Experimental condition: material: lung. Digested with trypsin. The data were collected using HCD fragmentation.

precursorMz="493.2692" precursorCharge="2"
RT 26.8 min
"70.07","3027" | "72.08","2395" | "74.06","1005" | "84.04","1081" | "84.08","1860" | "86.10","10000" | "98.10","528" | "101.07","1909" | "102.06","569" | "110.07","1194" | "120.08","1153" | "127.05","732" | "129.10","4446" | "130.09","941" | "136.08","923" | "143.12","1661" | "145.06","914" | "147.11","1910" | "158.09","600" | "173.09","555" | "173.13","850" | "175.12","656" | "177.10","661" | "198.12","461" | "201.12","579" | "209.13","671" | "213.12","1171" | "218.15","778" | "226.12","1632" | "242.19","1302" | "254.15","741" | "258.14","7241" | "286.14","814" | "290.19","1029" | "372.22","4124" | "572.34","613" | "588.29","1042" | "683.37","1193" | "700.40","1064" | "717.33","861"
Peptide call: (cam)-DIQSLPQK - fair, 65%; alternatively none of these - speculative, 35%
Peaks accounted for:
  70.07 immonium P
  84.04 immonium Q-NH3
  84.08 immonium K-NH3
  86.10 immonium L/I
  101.07 immonium Q
  129.10 y1-H2O
  130.09 y1-NH3
  145.06 a1
  147.11 y1
  173.13 int(SL-CO)
  198.12 int(PQ-CO)
  201.12 int(SL)
  226.12 int(PQ)
  258.14 a2
  286.14 b2
  372.22 y3
  572.34 y5
  683.37 y6-NH3
  700.40 y6